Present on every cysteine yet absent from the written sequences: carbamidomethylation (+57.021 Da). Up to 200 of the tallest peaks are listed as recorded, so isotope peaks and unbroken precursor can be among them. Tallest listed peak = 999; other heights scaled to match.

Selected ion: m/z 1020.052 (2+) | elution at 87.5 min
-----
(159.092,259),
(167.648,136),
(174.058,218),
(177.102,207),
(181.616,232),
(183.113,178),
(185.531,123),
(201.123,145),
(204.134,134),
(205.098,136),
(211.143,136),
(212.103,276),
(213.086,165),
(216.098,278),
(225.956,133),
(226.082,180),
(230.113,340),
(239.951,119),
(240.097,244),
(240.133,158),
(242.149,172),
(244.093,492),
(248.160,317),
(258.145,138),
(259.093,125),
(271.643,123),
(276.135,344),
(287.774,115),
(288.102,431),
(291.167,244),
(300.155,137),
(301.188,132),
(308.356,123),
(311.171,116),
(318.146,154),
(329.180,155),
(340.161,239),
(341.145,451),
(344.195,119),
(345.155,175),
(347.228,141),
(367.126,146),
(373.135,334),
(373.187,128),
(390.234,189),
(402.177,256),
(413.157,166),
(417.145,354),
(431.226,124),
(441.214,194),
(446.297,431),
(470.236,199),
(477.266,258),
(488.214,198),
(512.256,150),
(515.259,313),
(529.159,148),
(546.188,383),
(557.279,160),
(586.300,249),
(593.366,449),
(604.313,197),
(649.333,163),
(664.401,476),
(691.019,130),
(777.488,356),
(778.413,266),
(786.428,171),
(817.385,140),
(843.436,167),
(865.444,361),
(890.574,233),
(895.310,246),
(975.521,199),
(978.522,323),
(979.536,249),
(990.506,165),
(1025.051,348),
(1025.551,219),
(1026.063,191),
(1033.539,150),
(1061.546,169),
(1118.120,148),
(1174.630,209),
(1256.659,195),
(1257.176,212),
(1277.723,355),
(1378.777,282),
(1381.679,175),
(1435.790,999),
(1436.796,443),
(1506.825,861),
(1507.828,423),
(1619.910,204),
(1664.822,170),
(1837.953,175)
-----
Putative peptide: GFAGSLAGTSNWLLAFVVTK
How sure: 99%
Calculated monoisotopic mass: 2038.0888 Da | Share of listed intensity explained: 41% | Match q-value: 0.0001 | Observed mass: 2038.089 Da
Assigned peaks:
248.160 → y2+ +TK
347.228 → y3+ +V
446.297 → y4+ +V
593.366 → y5+ +F
664.401 → y6+ +A
777.488 → y7+ +L
890.574 → y8+ +L
1277.723 → y11+ +SNW
1378.777 → y12+ +T
1435.790 → y13+ +G
1506.825 → y14+ +A
1619.910 → y15+ +L
205.098 → b2+ +GF
276.135 → b3+ +A
604.313 → b7+
402.177 → b5-H2O+
515.259 → b6-H2O+
586.300 → b7-H2O+
177.102 → a2+
212.103 → AGT-H2O internal
216.098 → AGS internal
230.113 → AGT internal
240.133 → GSL-H2O internal
242.149 → LAG internal
258.145 → GSL internal
329.180 → AGSL internal
159.092 → immonium W
1436.796 → y13+ M+1
1507.828 → y14+ M+1

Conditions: Source organism: Drosophila melanogaster. Sample conditions: material: ovary; genotype: transgenic Zucchini-TurboID; treatment: bait: Zucchini-TurboID; extract: streptavidin-enriched biotinylated peptides. enzyme=trypsin. Fragmentation: HCD; instrument: Orbitrap Eclipse.